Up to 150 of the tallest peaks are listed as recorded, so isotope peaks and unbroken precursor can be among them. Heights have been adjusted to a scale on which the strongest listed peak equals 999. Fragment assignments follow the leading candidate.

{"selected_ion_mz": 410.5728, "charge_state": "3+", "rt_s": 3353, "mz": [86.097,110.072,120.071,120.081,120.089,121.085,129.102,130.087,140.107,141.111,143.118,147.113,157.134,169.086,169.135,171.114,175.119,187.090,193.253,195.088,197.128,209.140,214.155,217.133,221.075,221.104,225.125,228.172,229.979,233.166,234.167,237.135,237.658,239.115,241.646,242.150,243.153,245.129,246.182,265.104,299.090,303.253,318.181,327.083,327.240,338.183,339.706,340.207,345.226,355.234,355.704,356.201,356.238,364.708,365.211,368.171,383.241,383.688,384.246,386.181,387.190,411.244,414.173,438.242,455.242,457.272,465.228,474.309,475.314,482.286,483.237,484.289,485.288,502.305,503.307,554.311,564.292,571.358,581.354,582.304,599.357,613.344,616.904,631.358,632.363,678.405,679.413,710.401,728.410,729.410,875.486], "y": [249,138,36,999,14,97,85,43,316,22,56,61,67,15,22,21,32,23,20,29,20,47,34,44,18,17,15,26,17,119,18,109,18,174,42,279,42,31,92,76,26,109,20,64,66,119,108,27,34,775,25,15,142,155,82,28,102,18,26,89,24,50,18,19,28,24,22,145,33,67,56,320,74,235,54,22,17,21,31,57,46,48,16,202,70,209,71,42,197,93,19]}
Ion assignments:
y1: 147.113
y2: 246.182
y3: 383.241
y4: 484.289
y5: 631.358
y6: 728.410
y6++: 364.708
y7: 875.486
y7++: 438.242
b2: 242.150
b3: 355.234
b4: 502.305
b5: 599.357
y1-H2O: 129.102
y1-NH3: 130.087
y2-H2O: 228.172
y5-H2O: 613.344
y6-H2O: 710.401
y6-H2O++: 355.704
b2-NH3: 225.125
a1: 157.134
a2: 214.155
a3: 327.240
a4: 474.309
a5: 571.358
int(GL-CO): 143.118
int(GL): 171.114
int(HV-CO): 209.140
int(FP-CO): 217.133
int(TH-H2O): 221.104
int(HV): 237.135
int(TH): 239.115
int(FP): 245.129
int(GLF): 318.181
int(THV): 338.183
int(FTH-H2O): 368.171
int(FTH): 386.181
int(PFTH): 483.237
int(PFTHV): 582.304
imm(L/I): 86.097
imm(H): 110.072
imm(F): 120.081
imm(F) isotope: 121.085
b2 isotope: 243.153
b3 isotope: 356.238
y6++ isotope: 365.211
y3 isotope: 384.246
a4 isotope: 475.314
y4 isotope: 485.288
b4 isotope: 503.307
y5 isotope: 632.363
y6 isotope: 729.410
First choice: K[Propionyl]GLFPFTHVK
Confidence: 0.65
Alternative assignments: [Propionyl]-KGLFPFTHVK, probability 0.25
The peaks do not settle the modification site.
Organism: Homo sapiens

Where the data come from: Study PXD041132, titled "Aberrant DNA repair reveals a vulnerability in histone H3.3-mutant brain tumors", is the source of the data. Species sampled: Homo sapiens. Total extracts run on SDS-PAGE; histone and SNAP-H3.3 bands excised, propionylated, trypsin digested, C8 StageTip cleaned; C18 nanoLC 50-min gradient, Q Exactive HF DDA top10. Recorded for this sample: strain: U2OS; material: cells (histone gel bands from total extract). Digest: trypsin. Peptides were fragmented with HCD and the spectra were recorded on Q Exactive HF.